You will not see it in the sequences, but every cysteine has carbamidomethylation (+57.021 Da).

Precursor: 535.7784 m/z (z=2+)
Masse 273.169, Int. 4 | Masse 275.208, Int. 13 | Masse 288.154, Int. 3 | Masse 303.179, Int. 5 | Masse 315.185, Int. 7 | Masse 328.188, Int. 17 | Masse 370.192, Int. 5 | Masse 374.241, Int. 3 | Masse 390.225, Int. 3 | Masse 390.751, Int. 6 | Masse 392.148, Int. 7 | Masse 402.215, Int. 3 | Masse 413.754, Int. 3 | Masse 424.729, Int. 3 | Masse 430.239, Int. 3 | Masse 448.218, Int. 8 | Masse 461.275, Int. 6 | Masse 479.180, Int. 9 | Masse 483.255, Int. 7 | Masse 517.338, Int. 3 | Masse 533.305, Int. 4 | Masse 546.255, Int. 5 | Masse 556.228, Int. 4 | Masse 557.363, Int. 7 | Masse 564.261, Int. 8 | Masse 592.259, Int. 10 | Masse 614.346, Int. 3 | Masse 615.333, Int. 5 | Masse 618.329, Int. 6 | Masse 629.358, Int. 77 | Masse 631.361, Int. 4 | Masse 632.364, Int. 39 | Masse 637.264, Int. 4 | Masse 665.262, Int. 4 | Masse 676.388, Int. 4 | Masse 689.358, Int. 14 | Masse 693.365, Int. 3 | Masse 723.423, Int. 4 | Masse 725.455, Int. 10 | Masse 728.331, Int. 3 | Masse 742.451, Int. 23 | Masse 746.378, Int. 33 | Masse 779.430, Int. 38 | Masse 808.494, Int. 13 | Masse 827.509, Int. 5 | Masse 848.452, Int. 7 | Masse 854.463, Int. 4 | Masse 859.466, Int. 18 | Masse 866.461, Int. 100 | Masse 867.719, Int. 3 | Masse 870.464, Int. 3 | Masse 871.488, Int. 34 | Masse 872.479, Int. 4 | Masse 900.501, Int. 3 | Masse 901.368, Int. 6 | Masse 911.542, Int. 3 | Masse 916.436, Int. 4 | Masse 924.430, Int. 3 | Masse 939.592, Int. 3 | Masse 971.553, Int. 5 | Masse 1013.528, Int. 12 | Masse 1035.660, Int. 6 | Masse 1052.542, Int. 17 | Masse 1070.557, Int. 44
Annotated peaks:
m/z 275.208: y2
m/z 517.338: y4
m/z 632.364: y5
m/z 779.430: y6
m/z 390.225: y6^2
m/z 866.461: y7
m/z 1013.528: y8
m/z 924.430: b8
m/z 614.346: y5-H2O
m/z 615.333: y5-NH3
m/z 848.452: y7-H2O
m/z 424.729: y7-H2O^2
m/z 665.262: b6-H2O
m/z 1070.557: p
m/z 392.148: int(FDE)
m/z 479.180: int(SFDE)
Top hit: GFSFDEIKK
ID confidence: very high
Chemical formula: C50H75N11O15
Calculated monoisotopic mass: 1069.5444 Da
Error: -2.0 ppm
Matched intensity: 40%
Bond coverage: 7 of 8
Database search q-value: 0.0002
Protein match: Multidrug-efflux transporter (SAMN05444388_102607, A0A1M5JMF3)
Protein positions: 225-233
Organism: Flavobacterium johnsoniae
Neutral mass: 1069.542 Da
Order not shown by the fragments: E6-I7
Likely also present: VVEIPASNLK (2+, m/z 535.31): b3 328.188, y3 374.241, y4 461.275, y6 629.358, y7 742.451, y8 871.488

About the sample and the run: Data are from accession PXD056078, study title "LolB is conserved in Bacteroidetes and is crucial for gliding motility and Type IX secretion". Sample organism: Flavobacterium johnsoniae. The peptides result from digestion with trypsin. Mass spectrometer: timsTOF Pro.